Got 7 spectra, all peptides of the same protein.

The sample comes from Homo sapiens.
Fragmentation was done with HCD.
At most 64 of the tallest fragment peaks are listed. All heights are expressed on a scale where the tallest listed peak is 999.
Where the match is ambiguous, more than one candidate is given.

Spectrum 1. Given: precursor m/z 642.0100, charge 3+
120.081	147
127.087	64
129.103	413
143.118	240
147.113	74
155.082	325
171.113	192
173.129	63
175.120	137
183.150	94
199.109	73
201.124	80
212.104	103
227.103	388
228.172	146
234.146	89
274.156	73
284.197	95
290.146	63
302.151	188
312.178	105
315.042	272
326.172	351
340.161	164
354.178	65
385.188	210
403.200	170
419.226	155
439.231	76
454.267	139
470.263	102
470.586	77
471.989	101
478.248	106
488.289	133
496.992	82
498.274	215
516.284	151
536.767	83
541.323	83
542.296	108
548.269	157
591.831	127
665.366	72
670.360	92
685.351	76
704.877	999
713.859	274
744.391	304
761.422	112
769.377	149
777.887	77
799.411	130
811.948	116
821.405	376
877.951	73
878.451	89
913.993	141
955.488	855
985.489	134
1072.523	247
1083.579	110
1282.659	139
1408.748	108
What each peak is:
147.113 → y1
234.146 → y2
419.226 → y5
548.269 → y6
744.391 → y8
955.488 → y10
478.248 → y10^2
1083.579 → y11
542.296 → y11^2
591.831 → y12^2
1408.748 → y14
704.877 → y14^2
761.422 → y15^2
811.948 → y16^2
913.993 → y18^2
155.082 → b2
302.151 → b3
403.200 → b4
516.284 → b5
129.103 → y1-H2O
385.188 → b4-H2O
498.274 → b5-H2O
127.087 → a2
274.156 → a3
488.289 → a5
199.109 → internal PE-CO
212.104 → internal PN
227.103 → internal PE
228.172 → internal VK
326.172 → internal PEV
454.267 → internal PEVK
665.366 → internal PEVKPN
120.081 → Imm-F
Peptide call: PGFTLPEVKPNPVEGGASK
Match confidence: 99%

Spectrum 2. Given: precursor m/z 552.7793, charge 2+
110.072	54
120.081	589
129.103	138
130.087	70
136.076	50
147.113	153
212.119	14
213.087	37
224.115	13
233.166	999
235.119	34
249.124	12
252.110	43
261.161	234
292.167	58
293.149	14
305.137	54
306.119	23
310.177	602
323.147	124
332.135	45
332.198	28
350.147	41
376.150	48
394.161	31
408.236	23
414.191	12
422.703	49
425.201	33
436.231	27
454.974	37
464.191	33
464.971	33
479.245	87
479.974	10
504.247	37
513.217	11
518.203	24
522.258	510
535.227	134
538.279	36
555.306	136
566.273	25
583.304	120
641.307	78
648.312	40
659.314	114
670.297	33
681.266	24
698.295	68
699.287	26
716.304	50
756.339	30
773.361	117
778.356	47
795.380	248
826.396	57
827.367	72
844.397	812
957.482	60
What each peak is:
147.113 → y1
310.177 → y2
425.201 → y3
522.258 → y4
659.314 → y5
773.361 → y6
844.397 → y7
422.703 → y7^2
957.482 → y8
479.245 → y8^2
261.161 → b2
332.198 → b3
583.304 → b5
795.380 → b7
129.103 → y1-H2O
130.087 → y1-NH3
292.167 → y2-H2O
293.149 → y2-NH3
504.247 → y4-H2O
641.307 → y5-H2O
756.339 → y6-NH3
827.367 → y7-NH3
414.191 → y7-NH3^2
566.273 → b5-NH3
778.356 → b7-NH3
233.166 → a2
555.306 → a5
213.087 → internal PD
224.115 → internal NH-CO
235.119 → internal HP
252.110 → internal NH
323.147 → internal ANH
350.147 → internal HPD
376.150 → internal PDY
436.231 → internal IANH
464.191 → internal NHPD
110.072 → Imm-H
120.081 → Imm-F
136.076 → Imm-Y
Peptide call: FIANHPDYK
Match confidence: 99%

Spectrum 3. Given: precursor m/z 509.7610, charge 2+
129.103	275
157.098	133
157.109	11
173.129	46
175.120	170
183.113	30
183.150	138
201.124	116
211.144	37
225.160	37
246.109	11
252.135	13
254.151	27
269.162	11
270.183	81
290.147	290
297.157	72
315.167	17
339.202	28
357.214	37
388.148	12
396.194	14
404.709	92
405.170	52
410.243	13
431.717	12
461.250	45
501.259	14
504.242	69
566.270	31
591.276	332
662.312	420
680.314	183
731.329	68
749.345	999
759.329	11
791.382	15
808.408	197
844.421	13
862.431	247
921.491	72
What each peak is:
175.120 → y1
290.147 → y2
405.170 → y3
504.242 → y4
591.276 → y5
662.312 → y6
749.345 → y7
862.431 → y8
431.717 → y8^2
157.098 → b2
270.183 → b3
357.214 → b4
157.109 → y1-H2O
388.148 → y3-NH3
731.329 → y7-H2O
339.202 → b4-H2O
410.243 → b5-H2O
129.103 → a2
173.129 → internal IS-CO
183.113 → internal IS-H2O
201.124 → internal IS
246.109 → internal SAS
Peptide call: GVISASVDDR
Match confidence: 90%
Probable second peptide in the scan: PLKNNNYR/2 at m/z 509.78, with b2 211.144, y4 566.270, y5 680.314, y6 808.408, y7 921.491

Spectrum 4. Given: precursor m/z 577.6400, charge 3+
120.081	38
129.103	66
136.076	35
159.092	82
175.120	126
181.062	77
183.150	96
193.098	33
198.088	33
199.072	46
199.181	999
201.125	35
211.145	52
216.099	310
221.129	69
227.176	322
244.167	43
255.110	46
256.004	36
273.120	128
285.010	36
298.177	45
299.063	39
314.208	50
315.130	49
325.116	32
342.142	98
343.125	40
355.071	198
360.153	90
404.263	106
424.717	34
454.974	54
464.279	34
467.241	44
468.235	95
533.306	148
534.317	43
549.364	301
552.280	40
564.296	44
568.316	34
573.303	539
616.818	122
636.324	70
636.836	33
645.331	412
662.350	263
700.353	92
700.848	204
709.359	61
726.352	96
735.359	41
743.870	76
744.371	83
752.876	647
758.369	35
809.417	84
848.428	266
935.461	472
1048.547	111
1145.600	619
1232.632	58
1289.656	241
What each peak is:
175.120 → y1
404.263 → y3
533.306 → y4
662.350 → y5
848.428 → y6
424.717 → y6^2
935.461 → y7
468.235 → y7^2
1048.547 → y8
1145.600 → y9
573.303 → y9^2
1232.632 → y10
616.818 → y10^2
1289.656 → y11
645.331 → y11^2
709.359 → y12^2
752.876 → y13^2
809.417 → y14^2
227.176 → b2
314.208 → b3
564.296 → y9-H2O^2
636.324 → y11-H2O^2
700.353 → y12-H2O^2
700.848 → y12-NH3^2
743.870 → y13-H2O^2
568.316 → b6-H2O
199.181 → a2
183.150 → internal PL-CO
198.088 → internal SQ-H2O
201.125 → internal LS
211.145 → internal PL
216.099 → internal SQ
255.110 → internal SQG-H2O
273.120 → internal SQG
298.177 → internal SPL
360.153 → internal SQGS
159.092 → Imm-W
744.371 → y13-H2O^2 iso1
Peptide call: LLSQGSPLSWEETKR
Match confidence: 99%

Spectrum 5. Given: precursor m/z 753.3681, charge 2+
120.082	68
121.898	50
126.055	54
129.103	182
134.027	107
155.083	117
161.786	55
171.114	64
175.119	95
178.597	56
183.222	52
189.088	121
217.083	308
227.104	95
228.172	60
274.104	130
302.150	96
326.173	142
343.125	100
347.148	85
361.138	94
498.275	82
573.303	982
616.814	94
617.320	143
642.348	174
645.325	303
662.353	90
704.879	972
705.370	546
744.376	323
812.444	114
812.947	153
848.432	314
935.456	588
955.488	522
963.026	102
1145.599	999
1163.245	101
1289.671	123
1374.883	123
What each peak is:
175.119 → y1
662.353 → y5
848.432 → y6
935.456 → y7
1145.599 → y9
573.303 → y9^2
616.814 → y10^2
1289.671 → y11
645.325 → y11^2
217.083 → b2
274.104 → b3
361.138 → b4
343.125 → b4-H2O
189.088 → a2
617.320 → y10^2 iso1
Peptide call: SQ[Deamidated]GSPLSWEETKR
Match confidence: 99%

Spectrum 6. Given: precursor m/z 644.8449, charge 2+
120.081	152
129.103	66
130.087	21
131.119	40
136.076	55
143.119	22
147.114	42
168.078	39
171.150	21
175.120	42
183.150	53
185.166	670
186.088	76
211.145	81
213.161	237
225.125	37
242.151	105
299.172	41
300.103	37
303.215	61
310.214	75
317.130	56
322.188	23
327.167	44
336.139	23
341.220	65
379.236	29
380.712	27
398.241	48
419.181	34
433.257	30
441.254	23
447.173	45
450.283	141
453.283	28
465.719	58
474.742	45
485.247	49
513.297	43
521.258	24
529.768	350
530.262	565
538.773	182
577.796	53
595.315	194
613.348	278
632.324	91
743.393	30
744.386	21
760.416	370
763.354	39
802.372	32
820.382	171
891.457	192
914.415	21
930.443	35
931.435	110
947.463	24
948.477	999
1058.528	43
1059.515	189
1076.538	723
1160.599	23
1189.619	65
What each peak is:
147.114 → y1
303.215 → y2
450.283 → y3
613.348 → y4
760.416 → y5
380.712 → y5^2
891.457 → y6
948.477 → y7
474.742 → y7^2
1076.538 → y8
538.773 → y8^2
1189.619 → y9
595.315 → y9^2
213.161 → b2
341.220 → b3
398.241 → b4
129.103 → y1-H2O
130.087 → y1-NH3
433.257 → y3-NH3
743.393 → y5-NH3
1059.515 → y8-NH3
530.262 → y8-NH3^2
185.166 → a2
186.088 → internal QG
242.151 → internal LQ
299.172 → internal LQG
317.130 → internal QGM
336.139 → internal GMF
120.081 → Imm-F
136.076 → Imm-Y
Peptide call: VLQGMFYFRK
Match confidence: 90%

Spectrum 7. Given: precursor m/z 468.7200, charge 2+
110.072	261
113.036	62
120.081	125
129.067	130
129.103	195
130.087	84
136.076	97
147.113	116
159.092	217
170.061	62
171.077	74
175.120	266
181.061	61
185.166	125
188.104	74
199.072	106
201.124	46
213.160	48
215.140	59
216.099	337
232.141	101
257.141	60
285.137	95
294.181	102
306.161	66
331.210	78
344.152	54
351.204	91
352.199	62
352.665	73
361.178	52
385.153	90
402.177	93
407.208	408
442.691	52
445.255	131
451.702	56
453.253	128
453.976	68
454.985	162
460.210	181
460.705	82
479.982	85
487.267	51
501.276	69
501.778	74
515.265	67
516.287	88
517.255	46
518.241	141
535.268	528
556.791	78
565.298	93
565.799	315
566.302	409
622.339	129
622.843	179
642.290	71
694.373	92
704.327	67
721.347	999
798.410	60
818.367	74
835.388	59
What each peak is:
175.120 → y1
306.161 → y2
407.208 → y3
535.268 → y4
721.347 → y5
361.178 → y5^2
835.388 → y6
216.099 → b2
402.177 → b3
517.255 → y4-H2O
518.241 → y4-NH3
704.327 → y5-NH3
352.665 → y5-NH3^2
818.367 → y6-NH3
199.072 → b2-NH3
385.153 → b3-NH3
188.104 → a2
460.210 → precursor-NH3^2
159.092 → Imm-W
Peptide call: TNWQTMR
Match confidence: 90%

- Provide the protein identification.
  Glutamate--cysteine ligase catalytic subunit (GCLC, P48506).

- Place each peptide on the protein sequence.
  LLSQGSPLSWEETKR (3-17), SQGSPLSWEETKR (5-17), PGFTLPEVKPNPVEGGASK (153-171), GVISASVDDR (298-307), TNWQTMR (404-410), VLQGMFYFRK (479-488), FIANHPDYK (580-588).

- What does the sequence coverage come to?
  Sequence coverage: 70/637 residues, 11%.